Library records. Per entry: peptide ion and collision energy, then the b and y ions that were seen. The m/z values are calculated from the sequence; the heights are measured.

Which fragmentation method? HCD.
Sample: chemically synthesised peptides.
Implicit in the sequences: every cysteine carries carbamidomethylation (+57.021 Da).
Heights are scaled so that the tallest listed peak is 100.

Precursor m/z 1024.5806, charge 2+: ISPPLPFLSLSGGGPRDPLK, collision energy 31
147.1128=1.96 <y1>
201.1234=1.30 <b2>
260.1969=0.76 <y2>
298.1761=0.69 <b3>
357.2496=10.80 <y3>
395.2289=6.17 <b4>
472.2766=0.82 <y4>
508.3130=3.43 <b5>
605.3657=0.23 <b6>
648.8671=0.25 <y13²⁺>
722.4014=0.31 <y14²⁺>
725.4304=1.01 <y6>
752.4341=1.57 <b7>
770.9277=11.25 <y15²⁺>
782.4519=0.77 <y7>
827.4698=1.61 <y16²⁺>
839.4734=1.42 <y8>
865.5182=1.49 <b8>
875.9962=4.97 <y17²⁺>
896.4948=3.22 <y9>
924.5225=100.00 <y18²⁺>
952.5502=0.89 <b9>
968.0386=4.61 <y19²⁺>
983.5269=6.11 <y10>
1096.6110=2.53 <y11>
1183.6429=7.52 <y12>
1296.7271=3.02 <y13>
1443.7954=1.37 <y14>
1540.8481=21.85 <y15>
1653.9323=2.02 <y16>
1691.9115=2.29 <b17>
1750.9850=4.48 <y17>
1848.0378=0.58 <y18>

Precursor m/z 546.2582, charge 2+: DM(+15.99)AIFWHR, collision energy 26
175.1190=15.58 <y1>
263.0696=50.78 <b2>
312.1779=19.63 <y2>
323.1664=1.16 <y4²⁺>
334.1067=58.74 <b3>
379.7085=3.50 <y5²⁺>
415.2270=9.82 <y6²⁺>
447.1908=16.78 <b4>
488.7447=15.62 <y7²⁺>
498.2572=33.74 <y3>
594.2592=5.21 <b5>
645.3256=100.00 <y4>
758.4097=38.23 <y5>
780.3385=2.33 <b6>
829.4468=65.53 <y6>
917.3975=3.50 <b7>

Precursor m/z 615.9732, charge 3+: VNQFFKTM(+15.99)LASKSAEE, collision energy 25
148.0604=17.41 <y1>
214.1186=42.14 <b2>
277.1030=4.18 <y2>
342.1772=24.19 <b3>
361.1718=1.24 <y7²⁺>
417.7138=1.12 <y8²⁺>
435.1722=2.21 <y4>
489.2456=7.86 <b4>
491.2315=3.02 <y9²⁺>
506.7497=3.39 <b8²⁺>
541.7554=4.85 <y10²⁺>
563.2672=5.82 <y5>
598.8102=1.21 <b10²⁺>
605.8029=28.12 <y11²⁺>
636.3140=1.89 <b5>
642.3263=1.09 <b11²⁺>
650.2991=27.15 <y6>
679.3370=77.05 <y12²⁺>
721.3363=24.29 <y7>
752.8712=100.00 <y13²⁺>
785.4083=7.20 <b14²⁺>
816.9005=85.74 <y14²⁺>
834.4203=11.16 <y8>
849.9296=4.72 <b15²⁺>
873.9220=28.96 <y15²⁺>
981.4557=2.31 <y9>
1012.4921=2.40 <b8>
1082.5034=4.14 <y10>
1210.5984=1.15 <y11>
1357.6667=1.01 <y12>

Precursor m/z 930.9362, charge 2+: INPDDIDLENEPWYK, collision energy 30
147.1128=14.01 <y1>
228.1343=40.06 <b2>
310.1761=23.19 <y2>
440.2140=1.05 <b4>
496.2554=5.68 <y3>
555.2409=10.06 <b5>
593.3082=94.68 <y4>
668.3250=4.87 <b6>
722.3508=12.84 <y5>
783.3519=3.68 <b7>
817.3727=100.00 <y13²⁺>
836.3937=33.18 <y6>
874.3941=5.94 <y14²⁺>
965.4363=45.68 <y7>
1078.5204=39.92 <y8>
1193.5474=75.24 <y9>
1268.5641=1.82 <b11>
1306.6313=18.85 <y10>
1421.6583=17.44 <y11>
1536.6853=10.96 <y12>
1633.7380=23.46 <y13>

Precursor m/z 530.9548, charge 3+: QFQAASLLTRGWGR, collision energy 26
175.1190=1.04 <y1>
276.1343=10.00 <b2>
366.6986=4.32 <y6²⁺>
404.1928=2.81 <b3>
423.2407=6.20 <y7²⁺>
475.2299=2.93 <b4>
475.2412=2.93 <y4>
479.7827=8.42 <y8²⁺>
523.2987=48.88 <y9²⁺>
558.8116=77.20 <b10²⁺>
558.8173=77.20 <y10²⁺>
594.3358=100.00 <y11²⁺>
658.3651=75.78 <y12²⁺>
731.8993=11.44 <y13²⁺>
732.3900=8.97 <y6>

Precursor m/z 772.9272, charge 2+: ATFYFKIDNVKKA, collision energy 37
173.0921=56.25 <b2>
218.1499=100.00 <y2>
320.1605=29.42 <b3>
346.2449=36.60 <y3>
458.2847=4.86 <y8²⁺>
483.2238=17.66 <b4>
613.3506=11.80 <y10²⁺>
674.3832=12.19 <y6>
737.4086=9.12 <y12²⁺>
787.4672=14.79 <y7>
871.4713=10.42 <b7>
915.5622=14.59 <y8>
986.4982=9.32 <b8>
1062.6306=18.66 <y9>
1100.5411=7.90 <b9>
1199.6095=5.51 <b10>
1225.6940=5.94 <y10>

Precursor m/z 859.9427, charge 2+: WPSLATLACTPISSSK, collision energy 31
147.1128=8.07 <y1>
234.1448=6.39 <y2>
284.1393=26.42 <b2>
321.1768=13.67 <y3>
371.1714=22.69 <b3>
408.2089=39.84 <y4>
555.2925=6.10 <b5>
618.3457=61.28 <y6>
719.3934=23.66 <y7>
766.9031=35.57 <y15²⁺>
840.4614=5.06 <b8>
879.4241=40.06 <y8>
950.4612=100.00 <y9>
1063.5452=48.78 <y10>
1164.5929=65.97 <y11>
1235.6300=68.99 <y12>
1348.7141=20.25 <y13>
1435.7461=27.42 <y14>
1532.7988=14.42 <y15>

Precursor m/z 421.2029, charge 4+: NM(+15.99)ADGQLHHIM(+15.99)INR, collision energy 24
175.1190=6.75 <y1>
262.0856=21.09 <b2>
275.1443=2.47 <y4²⁺>
289.1619=8.14 <y2>
312.8326=1.20 <y7³⁺>
331.6863=11.85 <y5²⁺>
333.1227=2.69 <b3>
350.5273=4.08 <y8³⁺>
393.2135=2.06 <y9³⁺>
400.2158=18.18 <y6²⁺>
402.2459=20.15 <y3>
412.2206=34.47 <y10³⁺>
427.5219=0.89 <b11³⁺>
448.1497=3.77 <b4>
450.5630=100.00 <y11³⁺>
468.7452=47.14 <y7²⁺>
474.2420=83.94 <y12³⁺>
505.1711=2.53 <b5>
510.7194=3.52 <b9²⁺>
523.2538=13.68 <y13³⁺>
525.2873=28.10 <y8²⁺>
549.2814=9.10 <y4>
567.2615=1.81 <b10²⁺>
589.3166=1.95 <y9²⁺>
617.8273=27.12 <y10²⁺>
633.2297=2.54 <b6>
662.3654=6.48 <y5>
675.3408=18.74 <y11²⁺>
710.8593=3.81 <y12²⁺>
746.3138=0.62 <b7>
799.4243=7.17 <y6>
936.4832=0.84 <y7>

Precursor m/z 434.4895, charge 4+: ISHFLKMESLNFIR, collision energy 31
175.1190=67.48 <y1>
201.1234=8.18 <b2>
218.1394=10.85 <y3²⁺>
288.2030=68.70 <y2>
338.1823=23.41 <b3>
429.2387=3.94 <b7²⁺>
435.2714=100.00 <y3>
485.2507=31.05 <b4>
493.7600=6.90 <b8²⁺>
505.2604=3.81 <y8²⁺>
537.2761=27.91 <b9²⁺>
549.3143=87.16 <y4>
593.8181=4.10 <b10²⁺>
598.3348=23.73 <b5>
662.3984=2.45 <y5>
749.4304=2.72 <y6>

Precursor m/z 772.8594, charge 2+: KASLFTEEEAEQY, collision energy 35
182.0812=100.00 <y1>
200.1394=13.13 <b2>
287.1714=5.86 <b3>
310.1397=38.70 <y2>
400.2554=22.60 <b4>
453.7320=4.27 <b8²⁺>
518.2533=11.33 <b9²⁺>
547.3239=32.86 <b5>
553.7719=4.49 <b10²⁺>
648.3715=22.20 <b6>
777.4141=36.07 <b7>
906.4567=38.73 <b8>
1035.4993=64.91 <b9>
1106.5364=47.95 <b10>
1235.5790=23.24 <b11>

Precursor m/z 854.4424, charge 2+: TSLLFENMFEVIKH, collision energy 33
156.0768=100.00 <y1>
189.0870=21.34 <b2>
302.1711=63.09 <b3>
397.2558=22.19 <y3>
415.2551=15.97 <b4>
496.3242=8.11 <y4>
647.3184=13.24 <y10²⁺>
772.4352=12.76 <y6>
903.4757=7.05 <y7>
1017.5186=26.42 <y8>
1146.5612=26.46 <y9>
1293.6296=47.51 <y10>
1406.7137=13.96 <y11>

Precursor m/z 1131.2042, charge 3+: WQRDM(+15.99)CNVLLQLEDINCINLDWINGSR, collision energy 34
175.1190=37.62 <y1>
319.1725=57.81 <y3>
433.2154=57.08 <y4>
471.2463=10.40 <b3>
504.1947=18.68 <b7²⁺>
546.2994=39.79 <y5>
553.7289=50.49 <b8²⁺>
586.2732=14.03 <b4>
610.2710=29.57 <b9²⁺>
666.8130=17.48 <b10²⁺>
731.3488=14.86 <y12²⁺>
732.3787=100.00 <y6>
847.4057=59.47 <y7>
960.4897=28.81 <y8>
1007.3822=13.49 <b7>
1074.5327=94.63 <y9>
1106.4506=37.92 <b8>
1187.6167=42.11 <y10>
1219.5347=39.31 <b9>
1332.6188=53.37 <b10>
1347.6473=36.13 <y11>
1461.6903=60.64 <y12>

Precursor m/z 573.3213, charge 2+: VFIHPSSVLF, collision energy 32
166.0863=100.00 <y1>
247.1441=6.57 <b2>
279.1703=43.26 <y2>
384.7056=2.75 <b7²⁺>
434.2398=1.79 <b8²⁺>
497.2871=50.39 <b4>
594.3398=2.94 <b5>
649.3555=4.16 <y6>
681.3719=4.40 <b6>
768.4039=32.52 <b7>
867.4723=76.42 <b8>
899.4985=3.03 <y8>
980.5564=38.43 <b9>